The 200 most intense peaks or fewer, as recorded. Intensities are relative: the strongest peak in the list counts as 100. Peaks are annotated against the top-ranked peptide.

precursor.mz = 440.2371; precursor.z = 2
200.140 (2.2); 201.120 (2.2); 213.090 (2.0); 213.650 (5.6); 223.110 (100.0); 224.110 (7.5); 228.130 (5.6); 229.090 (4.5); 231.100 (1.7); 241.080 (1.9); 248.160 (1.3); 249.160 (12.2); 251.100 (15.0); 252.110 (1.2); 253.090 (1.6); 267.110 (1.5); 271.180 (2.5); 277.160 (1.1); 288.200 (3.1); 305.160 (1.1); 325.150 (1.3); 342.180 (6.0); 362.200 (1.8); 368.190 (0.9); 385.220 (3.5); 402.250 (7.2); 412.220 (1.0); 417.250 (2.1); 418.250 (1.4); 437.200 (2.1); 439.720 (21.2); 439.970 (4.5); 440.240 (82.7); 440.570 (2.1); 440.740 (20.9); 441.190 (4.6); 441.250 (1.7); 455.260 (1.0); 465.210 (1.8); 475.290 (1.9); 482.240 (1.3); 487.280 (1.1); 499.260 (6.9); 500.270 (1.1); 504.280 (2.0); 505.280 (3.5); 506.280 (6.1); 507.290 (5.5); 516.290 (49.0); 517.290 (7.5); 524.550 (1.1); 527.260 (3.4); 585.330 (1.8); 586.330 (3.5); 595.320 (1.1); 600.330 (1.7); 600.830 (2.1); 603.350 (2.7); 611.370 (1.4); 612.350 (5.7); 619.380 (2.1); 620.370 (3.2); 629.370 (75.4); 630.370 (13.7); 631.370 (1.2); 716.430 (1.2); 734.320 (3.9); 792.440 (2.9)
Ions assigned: a2 223.110, b2 251.100, y2-NH3 271.180, y2 288.200, y3-NH3 385.220, y3 402.250, p²⁺ 440.240, p²⁺ isotope 440.740, internal INNL 455.260, y4-NH3 499.260, y4 516.290, y4 isotope 517.290, y5-NH3 612.350, y5 629.370, y5 isotope 630.370, y5 2nd isotope 631.370, y6 792.440
Best match: SYINNLR
Match confidence: very strong
Calculated mass: 878.4610 Da | Cleavages seen: 5 of 6 | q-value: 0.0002 | Precursor neutral mass: 878.460 Da

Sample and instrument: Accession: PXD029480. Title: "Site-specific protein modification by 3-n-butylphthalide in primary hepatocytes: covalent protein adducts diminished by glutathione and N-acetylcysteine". Sample source (organism): Rattus norvegicus. Digestion enzyme: trypsin. Instrument: Q Exactive HF-X.